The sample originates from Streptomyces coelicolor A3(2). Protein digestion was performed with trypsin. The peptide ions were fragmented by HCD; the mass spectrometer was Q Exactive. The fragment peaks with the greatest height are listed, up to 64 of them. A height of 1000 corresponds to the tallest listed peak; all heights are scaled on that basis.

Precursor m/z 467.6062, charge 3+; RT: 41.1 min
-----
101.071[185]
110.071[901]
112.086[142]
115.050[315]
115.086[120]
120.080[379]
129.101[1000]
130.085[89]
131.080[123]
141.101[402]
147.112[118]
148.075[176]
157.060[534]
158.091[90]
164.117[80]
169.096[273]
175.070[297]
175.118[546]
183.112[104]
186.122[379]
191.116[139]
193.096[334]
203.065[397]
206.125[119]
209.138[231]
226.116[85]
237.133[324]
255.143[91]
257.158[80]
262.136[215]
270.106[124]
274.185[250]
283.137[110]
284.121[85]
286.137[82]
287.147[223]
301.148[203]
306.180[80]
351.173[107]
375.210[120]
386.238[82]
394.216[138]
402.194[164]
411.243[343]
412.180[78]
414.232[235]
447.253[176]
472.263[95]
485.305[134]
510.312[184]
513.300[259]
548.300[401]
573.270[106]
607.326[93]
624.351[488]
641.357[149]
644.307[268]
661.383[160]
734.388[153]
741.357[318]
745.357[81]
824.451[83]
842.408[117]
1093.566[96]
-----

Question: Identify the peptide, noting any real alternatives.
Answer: KGDLVQVITGKDK, probability 98%

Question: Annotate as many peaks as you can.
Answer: Q immonium 101.071 | y1-H2O+ 129.101 | y1-NH3+ 130.085 | y1+ 147.112 | b2-NH3+ 169.096 | b2+ 186.122 | y2+ 262.136 | b3-H2O+ 283.137 | b3-NH3+ 284.121 | internal GDL 286.137 | b3+ 301.148 | a4+ 386.238 | internal TGKD 402.194 | b4+ 414.232 | y4+ 447.253 | a5+ 485.305 | b5+ 513.300 | y5+ 548.300 | b6+ 641.357 | y6+ 661.383
Further peaks fit a co-eluting peptide: SDVPAFRPGDTVNVHVR, 4+, precursor 467.24. Ions: y1+ 175.118 | b2+ 203.065 | y2+ 274.185 | y3+ 411.243 | y4+ 510.312 | y5+ 624.351 | y10+ 1093.566